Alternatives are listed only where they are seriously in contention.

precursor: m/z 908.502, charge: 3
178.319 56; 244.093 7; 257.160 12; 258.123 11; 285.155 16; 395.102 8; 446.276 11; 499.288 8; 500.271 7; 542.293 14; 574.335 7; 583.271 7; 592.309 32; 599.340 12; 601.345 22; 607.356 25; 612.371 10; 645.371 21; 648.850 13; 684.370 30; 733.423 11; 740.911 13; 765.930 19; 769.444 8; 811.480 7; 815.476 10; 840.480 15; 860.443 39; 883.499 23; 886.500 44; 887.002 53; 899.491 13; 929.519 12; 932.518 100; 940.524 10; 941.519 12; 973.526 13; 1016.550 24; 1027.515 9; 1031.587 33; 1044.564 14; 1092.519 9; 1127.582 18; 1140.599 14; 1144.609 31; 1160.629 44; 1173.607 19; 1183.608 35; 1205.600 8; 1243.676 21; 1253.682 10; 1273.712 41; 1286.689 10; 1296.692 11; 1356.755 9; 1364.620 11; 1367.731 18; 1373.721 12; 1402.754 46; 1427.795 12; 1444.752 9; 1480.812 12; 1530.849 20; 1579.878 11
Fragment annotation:
NGI internal	285.155
y3	446.276
y4	574.335
PLENE internal	583.271
b10 2+	592.309
b5	601.345
y5	645.371
b11 2+	648.850
b12 2+	684.370
b13 2+	740.911
b7	811.480
y7	815.476
y8	929.519
b8	940.524
y9	1016.550
y10-NH3	1127.582
y10	1144.609
b10	1183.608
y11	1243.676
b11	1296.692
y12	1356.755
b12	1367.731
y13	1427.795
b13	1480.812
b14	1579.878
Top candidate: RYPLAPLENEIALVQSNGIAQWLK [99%]
Mods: none; Theoretical neutral mass: 2722.4806 Da; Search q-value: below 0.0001; Order not fixed by the main ion series: R1-A5, P6-L7, N9-E10, G18-I19, W22-K24

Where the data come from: Experimental condition: organism: Homo sapiens; method: Orbitrap Fusion Lumos, trypsin digest, EThcD. Proteolysis was carried out with trypsin. Fragmentation method: HCD.